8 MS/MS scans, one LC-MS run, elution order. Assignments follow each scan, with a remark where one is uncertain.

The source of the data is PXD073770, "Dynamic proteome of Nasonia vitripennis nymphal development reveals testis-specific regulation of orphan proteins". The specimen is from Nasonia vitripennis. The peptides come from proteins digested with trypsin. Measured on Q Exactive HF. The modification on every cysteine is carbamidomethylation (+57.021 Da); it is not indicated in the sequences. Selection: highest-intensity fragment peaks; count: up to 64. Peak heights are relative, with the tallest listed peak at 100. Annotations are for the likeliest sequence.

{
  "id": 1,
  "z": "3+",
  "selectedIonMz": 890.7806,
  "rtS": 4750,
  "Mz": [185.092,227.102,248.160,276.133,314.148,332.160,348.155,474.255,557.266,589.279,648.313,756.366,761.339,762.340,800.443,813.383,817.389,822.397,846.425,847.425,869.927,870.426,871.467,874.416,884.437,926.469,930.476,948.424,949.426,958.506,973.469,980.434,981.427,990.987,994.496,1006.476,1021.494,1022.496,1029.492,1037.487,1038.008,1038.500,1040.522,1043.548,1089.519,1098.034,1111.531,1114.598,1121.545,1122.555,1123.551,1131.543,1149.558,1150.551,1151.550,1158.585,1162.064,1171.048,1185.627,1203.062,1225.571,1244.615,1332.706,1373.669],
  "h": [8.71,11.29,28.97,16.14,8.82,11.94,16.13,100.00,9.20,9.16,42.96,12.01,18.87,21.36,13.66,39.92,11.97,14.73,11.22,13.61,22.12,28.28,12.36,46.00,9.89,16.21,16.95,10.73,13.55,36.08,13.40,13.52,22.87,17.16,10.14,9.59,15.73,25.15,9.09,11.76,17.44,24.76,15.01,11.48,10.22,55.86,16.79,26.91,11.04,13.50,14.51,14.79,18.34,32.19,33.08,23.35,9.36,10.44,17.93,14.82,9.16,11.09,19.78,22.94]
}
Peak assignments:
- 248.16: y2 +TK
- 474.26: y4 +PE
- 589.28: y5 +D
- 817.39: y7 +EV
- 930.48: y8 +I
- 1043.55: y9 +I
- 1158.59: y10 +D
- 648.31: b5
- 874.42: b7 +PE
- 973.47: b8 +V
- 1131.54: b10 +SA
- 1244.62: b11 +L
- 1373.67: b12 +E
- 813.38: b14 2+ +HD
- 869.93: b15 2+ +I
- 926.47: b16 2+ +I
- 990.99: b17 2+ +E
- 1040.52: b18 2+ +V
- 1098.03: b19 2+ +D
- 557.27: b10-H2O 2+
- 1089.52: b19-NH3 2+
- 884.44: precursor-NH3 3+
- 227.10: internal-PE
- 870.43: b15 2+ iso1
Call: RDNYVPEVSALEHDIIEVDPETK selected as M+2 (prob. 0.99)
Mods: none; Share of listed intensity explained: 48%; Source protein: Small ribosomal subunit protein eS17 (100115357, A0A7M7GAB1); Precursor neutral mass: 2669.320 Da (M+2 peak)

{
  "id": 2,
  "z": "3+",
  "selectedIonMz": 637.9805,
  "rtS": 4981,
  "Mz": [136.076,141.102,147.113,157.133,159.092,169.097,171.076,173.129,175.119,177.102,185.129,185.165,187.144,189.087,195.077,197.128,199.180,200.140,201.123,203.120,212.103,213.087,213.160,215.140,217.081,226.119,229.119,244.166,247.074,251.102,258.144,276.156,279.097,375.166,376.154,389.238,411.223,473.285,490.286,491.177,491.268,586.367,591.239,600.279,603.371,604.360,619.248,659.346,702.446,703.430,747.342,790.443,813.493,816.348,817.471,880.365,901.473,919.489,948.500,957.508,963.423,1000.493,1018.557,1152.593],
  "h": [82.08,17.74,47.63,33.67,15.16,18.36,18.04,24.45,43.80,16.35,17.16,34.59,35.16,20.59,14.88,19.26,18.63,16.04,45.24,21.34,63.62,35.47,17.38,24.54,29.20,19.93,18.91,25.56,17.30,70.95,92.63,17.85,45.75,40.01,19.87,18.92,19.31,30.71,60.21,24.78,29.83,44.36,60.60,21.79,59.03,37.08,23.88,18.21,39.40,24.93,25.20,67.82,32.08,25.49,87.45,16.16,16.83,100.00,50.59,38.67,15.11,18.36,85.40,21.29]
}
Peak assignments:
- 147.11: y1 +K
- 276.16: y2 +E
- 389.24: y3 +I
- 490.29: y4 +T
- 603.37: y5 +I
- 702.45: y6 +V
- 817.47: y7 +D
- 948.50: y8 +M
- 1152.59: y10 +GF
- 217.08: b2 +TD
- 591.24: b5 +PNY
- 816.35: b8 +PAG
- 963.42: b9 +F
- 258.14: y2-H2O
- 189.09: a2
- 226.12: internal-PAG
- 375.17: internal-PNY
- 600.28: internal-PNYPAG
- 136.08: imm. Y
Call: TDPNYPAGFMDVITIEK selected as M+1 (prob. 0.99)
Mods: none; Share of listed intensity explained: 37%; Source protein: 40S ribosomal protein S4 (100115802, A0A7M7G1B5); Precursor neutral mass: 1910.920 Da (M+1 peak)

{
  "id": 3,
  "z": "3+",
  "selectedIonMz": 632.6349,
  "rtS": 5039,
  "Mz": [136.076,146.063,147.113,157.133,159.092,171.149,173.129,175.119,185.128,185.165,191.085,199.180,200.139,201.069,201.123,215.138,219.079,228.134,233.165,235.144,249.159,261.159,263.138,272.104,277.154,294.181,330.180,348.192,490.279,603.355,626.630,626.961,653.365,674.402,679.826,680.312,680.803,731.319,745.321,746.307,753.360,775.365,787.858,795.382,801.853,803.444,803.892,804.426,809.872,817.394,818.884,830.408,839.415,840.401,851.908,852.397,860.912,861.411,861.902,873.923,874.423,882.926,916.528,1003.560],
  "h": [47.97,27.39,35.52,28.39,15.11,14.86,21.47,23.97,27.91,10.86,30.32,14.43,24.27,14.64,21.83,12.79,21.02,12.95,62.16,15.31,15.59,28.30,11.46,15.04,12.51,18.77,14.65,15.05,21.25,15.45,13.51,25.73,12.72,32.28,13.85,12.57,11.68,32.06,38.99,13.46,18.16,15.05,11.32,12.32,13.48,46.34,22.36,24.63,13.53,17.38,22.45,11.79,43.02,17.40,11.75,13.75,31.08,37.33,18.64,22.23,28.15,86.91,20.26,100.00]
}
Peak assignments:
- 147.11: y1 +K
- 294.18: y2 +F
- 753.36: y13 2+
- 803.89: y14 2+ +T
- 839.42: y15 2+ +A
- 882.93: y16 2+ +S
- 219.08: b2 +MS
- 277.15: y2-NH3
- 795.38: y14-NH3 2+
- 830.41: y15-H2O 2+
- 873.92: y16-H2O 2+
- 201.07: b2-H2O
- 272.10: b3-H2O
- 191.09: a2
- 626.63: precursor-H2O 3+
- 626.96: precursor-NH3 3+
- 874.42: y16-H2O 2+ iso1
Call: MSATFIGNSTAIQELFK, carrying a calcium ion in place of two protons (+37.947 Da) at an undetermined site (prob. 0.40) / anything else (prob. 0.60)
Precursor neutral mass: 1894.883 Da

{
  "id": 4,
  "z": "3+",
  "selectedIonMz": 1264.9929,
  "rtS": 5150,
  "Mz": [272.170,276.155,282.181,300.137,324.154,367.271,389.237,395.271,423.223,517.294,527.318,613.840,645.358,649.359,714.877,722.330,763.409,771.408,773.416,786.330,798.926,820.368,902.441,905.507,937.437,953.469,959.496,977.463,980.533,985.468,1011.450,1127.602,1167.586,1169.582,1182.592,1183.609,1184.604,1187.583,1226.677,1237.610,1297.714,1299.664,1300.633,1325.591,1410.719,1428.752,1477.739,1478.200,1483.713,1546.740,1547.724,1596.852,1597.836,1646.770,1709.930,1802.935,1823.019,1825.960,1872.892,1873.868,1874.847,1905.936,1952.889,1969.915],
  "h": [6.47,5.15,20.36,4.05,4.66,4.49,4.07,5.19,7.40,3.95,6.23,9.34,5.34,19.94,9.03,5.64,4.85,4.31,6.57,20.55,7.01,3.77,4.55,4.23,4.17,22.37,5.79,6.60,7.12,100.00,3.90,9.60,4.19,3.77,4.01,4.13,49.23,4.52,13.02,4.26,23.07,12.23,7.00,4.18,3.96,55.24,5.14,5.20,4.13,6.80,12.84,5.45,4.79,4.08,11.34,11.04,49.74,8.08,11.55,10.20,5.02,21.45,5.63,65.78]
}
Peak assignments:
- 276.16: y2 +EK
- 389.24: y3 +I
- 517.29: y4 +Q
- 645.36: y5 +Q
- 773.42: y6 +Q
- 959.50: y7 +W
- 1184.60: y9 +PQ
- 1547.72: y12 +TM[Oxidation]D
- 1646.77: y13 +V
- 1872.89: y15 +PE
- 1969.92: y16 +P
- 985.47: y16 2+
- 1182.59: y20 2+
- 527.32: b5
- 980.53: b9
- 1127.60: b10 +F
- 1226.68: b11 +V
- 613.84: b11 2+
- 1297.71: b12 +A
- 649.36: b12 2+
- 1428.75: b13 +M
- 714.88: b13 2+
- 763.41: b14 2+ +P
- 1596.85: b15 +A
- 798.93: b15 2+
- 1709.93: b16 +L
- 1823.02: b17 +L
- 1167.59: y9-NH3
- 1483.71: y12-CH4SO
- 1905.94: y16-CH4SO
- 1952.89: y16-NH3
- 953.47: y16-CH4SO 2+
- 395.27: b4-NH3
- 1410.72: b13-H2O
- 282.18: internal-PAL
- 300.14: internal-AMP
- 324.15: internal-PPE
- 423.22: internal-PPEV
Call: KLIGDPNLEFVAMPALLPPEVTM[Oxidation]DPQWQQQIEK selected as M+1 (prob. 0.99)
Mods: oxidation on M23; Share of listed intensity explained: 79%; Source protein: GTP-binding nuclear protein (100114116, A0A7M7T8U8); Precursor neutral mass: 3791.957 Da (M+1 peak)

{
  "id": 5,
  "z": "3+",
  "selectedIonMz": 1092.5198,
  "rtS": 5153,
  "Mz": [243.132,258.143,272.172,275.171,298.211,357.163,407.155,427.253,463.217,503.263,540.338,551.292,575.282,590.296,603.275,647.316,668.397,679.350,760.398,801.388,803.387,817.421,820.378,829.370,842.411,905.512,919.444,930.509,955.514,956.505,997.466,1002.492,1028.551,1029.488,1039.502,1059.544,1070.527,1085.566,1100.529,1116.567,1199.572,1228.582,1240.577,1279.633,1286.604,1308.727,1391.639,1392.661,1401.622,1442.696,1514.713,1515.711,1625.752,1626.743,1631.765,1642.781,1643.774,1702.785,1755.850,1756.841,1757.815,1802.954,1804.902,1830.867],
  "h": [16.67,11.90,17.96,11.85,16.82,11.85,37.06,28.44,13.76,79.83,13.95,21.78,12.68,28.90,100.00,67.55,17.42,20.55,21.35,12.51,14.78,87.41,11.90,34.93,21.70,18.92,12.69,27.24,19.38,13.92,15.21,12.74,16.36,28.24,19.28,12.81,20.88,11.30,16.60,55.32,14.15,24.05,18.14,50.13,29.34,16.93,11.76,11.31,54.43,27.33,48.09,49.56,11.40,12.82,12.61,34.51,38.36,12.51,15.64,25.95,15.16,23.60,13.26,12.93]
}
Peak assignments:
- 275.17: y2 +QK
- 503.26: y4 +PM
- 590.30: y5 +S
- 647.32: y6 +G
- 760.40: y7 +I
- 817.42: y8 +G
- 930.51: y9 +I
- 1059.54: y10 +E
- 1116.57: y11 +G
- 1279.63: y12 +Y
- 1442.70: y13 +Y
- 407.16: b4
- 603.28: b6 +PV
- 829.37: b8 +PE
- 1039.50: b10 +PL
- 1240.58: b12 +SN
- 1631.77: b15 +YLD
- 1702.79: b16 +A
- 258.14: y2-NH3
- 575.28: a6
- 243.13: internal-EI
- 463.22: internal-YLDA
Call: YGADPVPEPLSNYLDAQYYGEIGIGSPMQK selected as M+3 (prob. 0.50) / YGADPVPEPLSNYLDAQ[Deamidated]YYGEIGIGSPMQK selected as M+2 (prob. 0.45)
Source protein: Peptidase A1 domain-containing protein (100114169, A0A7M7G1X4); Precursor neutral mass: 3274.538 Da (M+3 peak)

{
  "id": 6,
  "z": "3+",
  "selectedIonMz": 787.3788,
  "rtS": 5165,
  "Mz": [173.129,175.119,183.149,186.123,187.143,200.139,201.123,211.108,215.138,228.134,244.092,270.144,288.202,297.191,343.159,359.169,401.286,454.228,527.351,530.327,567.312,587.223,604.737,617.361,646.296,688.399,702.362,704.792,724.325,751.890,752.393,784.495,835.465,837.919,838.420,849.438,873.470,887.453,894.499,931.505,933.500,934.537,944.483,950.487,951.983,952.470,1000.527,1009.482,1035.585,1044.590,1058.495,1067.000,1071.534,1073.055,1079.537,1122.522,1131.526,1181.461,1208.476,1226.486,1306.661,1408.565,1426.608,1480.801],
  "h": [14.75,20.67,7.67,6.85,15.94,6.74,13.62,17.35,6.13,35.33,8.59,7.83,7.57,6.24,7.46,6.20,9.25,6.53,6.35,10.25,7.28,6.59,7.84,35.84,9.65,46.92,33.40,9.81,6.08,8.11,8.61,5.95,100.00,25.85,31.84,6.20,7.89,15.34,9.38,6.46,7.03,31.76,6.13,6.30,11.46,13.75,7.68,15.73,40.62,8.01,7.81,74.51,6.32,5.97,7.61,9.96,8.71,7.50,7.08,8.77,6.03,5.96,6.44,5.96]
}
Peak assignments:
- 175.12: y1 +R
- 288.20: y2 +L
- 401.29: y3 +L
- 530.33: y4 +E
- 617.36: y5 +S
- 688.40: y6 +A
- 835.47: y7 +F
- 934.54: y8 +V
- 1035.59: y9 +T
- 1480.80: y14
- 837.92: y16 2+ +GD[Cation:Na]
- 887.45: y17 2+ +V
- 951.98: y18 2+ +E
- 1009.48: y19 2+ +D
- 1067.00: y20 2+ +D
- 228.13: b2 +VQ
- 343.16: b3 +D
- 587.22: b5 +DE
- 1226.49: b12
- 1426.61: b14 +VT
- 1058.50: y20-NH3 2+
- 1122.52: y21-NH3 2+
- 211.11: b2-NH3
- 1208.48: b12-H2O
- 1408.57: b14-H2O
- 200.14: a2
- 173.13: internal-VT-CO
- 201.12: internal-VT
- 244.09: internal-QD
- 838.42: y16 2+ iso1
Call: VQDDEVGDGTTSVTVFASELLR + a sodium ion in place of a proton (+21.982 Da) (site open) (prob. 0.90)
Source protein: T-complex protein 1 subunit beta (A0A7M7LNN9); Precursor neutral mass: 2359.115 Da

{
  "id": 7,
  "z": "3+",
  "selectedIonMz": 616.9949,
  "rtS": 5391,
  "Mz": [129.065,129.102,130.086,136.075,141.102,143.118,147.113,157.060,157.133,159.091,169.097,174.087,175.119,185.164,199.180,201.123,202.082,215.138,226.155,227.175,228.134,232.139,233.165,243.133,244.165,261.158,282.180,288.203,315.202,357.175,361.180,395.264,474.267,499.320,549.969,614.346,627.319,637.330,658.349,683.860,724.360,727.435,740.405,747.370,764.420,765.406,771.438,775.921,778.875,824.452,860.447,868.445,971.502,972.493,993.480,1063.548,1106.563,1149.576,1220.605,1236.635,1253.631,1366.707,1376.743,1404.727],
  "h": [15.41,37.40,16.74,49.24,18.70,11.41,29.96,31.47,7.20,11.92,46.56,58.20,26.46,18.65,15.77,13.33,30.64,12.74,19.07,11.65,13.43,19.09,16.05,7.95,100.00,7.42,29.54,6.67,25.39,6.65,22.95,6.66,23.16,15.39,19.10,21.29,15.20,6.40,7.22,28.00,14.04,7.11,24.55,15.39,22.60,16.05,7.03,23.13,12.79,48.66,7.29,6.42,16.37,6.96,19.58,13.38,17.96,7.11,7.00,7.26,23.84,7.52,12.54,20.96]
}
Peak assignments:
- 147.11: y1 +K
- 244.17: y2 +P
- 315.20: y3 +A
- 499.32: y5 +AI
- 614.35: y6 +D
- 727.44: y7 +L
- 993.48: y9 +DE[Cation:Na]
- 1106.56: y10 +I
- 1253.63: y11 +F
- 627.32: y11 2+
- 1366.71: y12 +I
- 683.86: y12 2+
- 740.41: y13 2+ +I
- 775.92: y14 2+ +A
- 824.45: y15 2+ +P
- 549.97: y15 3+
- 202.08: b2 +NS
- 971.50: b9
- 129.10: y1-H2O
- 130.09: y1-NH3
- 226.16: y2-H2O
- 860.45: y8-H2O
- 174.09: a2
- 141.10: internal-PA-CO
- 169.10: internal-PA
- 199.18: internal-II-CO
- 227.18: internal-II
- 233.17: internal-IF-CO
- 261.16: internal-IF
- 282.18: internal-PAI
- 395.26: internal-PAII
Call: NSPAIIFIDELDAIAPK + a sodium ion in place of a proton (+21.982 Da) (site open) (prob. 0.90)
Source protein: vesicle-fusing ATPase (A0A7M7G6V3); Precursor neutral mass: 1847.963 Da

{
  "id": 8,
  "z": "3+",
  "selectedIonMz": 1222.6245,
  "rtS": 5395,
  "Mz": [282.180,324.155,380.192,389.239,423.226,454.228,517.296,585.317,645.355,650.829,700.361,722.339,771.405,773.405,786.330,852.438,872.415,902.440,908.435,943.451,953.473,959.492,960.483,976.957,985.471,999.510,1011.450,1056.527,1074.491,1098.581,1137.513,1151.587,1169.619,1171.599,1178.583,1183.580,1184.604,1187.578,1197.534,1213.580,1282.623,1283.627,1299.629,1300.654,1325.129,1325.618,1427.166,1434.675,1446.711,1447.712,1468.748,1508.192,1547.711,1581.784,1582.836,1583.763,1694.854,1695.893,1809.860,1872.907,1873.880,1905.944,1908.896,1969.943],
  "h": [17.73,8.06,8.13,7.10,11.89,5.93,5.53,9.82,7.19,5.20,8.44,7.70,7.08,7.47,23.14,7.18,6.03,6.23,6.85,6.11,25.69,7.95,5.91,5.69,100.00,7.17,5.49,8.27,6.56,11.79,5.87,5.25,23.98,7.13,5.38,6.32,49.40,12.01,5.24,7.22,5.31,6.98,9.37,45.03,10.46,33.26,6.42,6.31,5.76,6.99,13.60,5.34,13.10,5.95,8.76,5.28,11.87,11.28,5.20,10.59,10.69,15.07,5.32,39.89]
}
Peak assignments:
- 389.24: y3 +IEK
- 517.30: y4 +Q
- 645.36: y5 +Q
- 773.41: y6 +Q
- 959.49: y7 +W
- 1184.60: y9 +PQ
- 1299.63: y10 +D
- 1547.71: y12 +TM[Oxidation]
- 1969.94: y16
- 985.47: y16 2+
- 1283.63: y22 2+
- 852.44: b8
- 999.51: b9 +F
- 1098.58: b10 +V
- 1169.62: b11 +A
- 1300.65: b12 +M
- 1468.75: b14 +PA
- 953.47: y16-CH4SO 2+
- 976.96: y16-NH3 2+
- 282.18: internal-PAL
- 324.16: internal-PPE
- 454.23: internal-PNLE
- 700.36: internal-PNLEFV
Call: LIGDPNLEFVAMPALLPPEVTM[Oxidation]DPQWQQQIEK selected as M+2 (prob. 0.99)
Mods: oxidation on M22; Share of listed intensity explained: 55%; Source protein: GTP-binding nuclear protein (100114116, A0A7M7T8U8); Precursor neutral mass: 3664.852 Da (M+2 peak)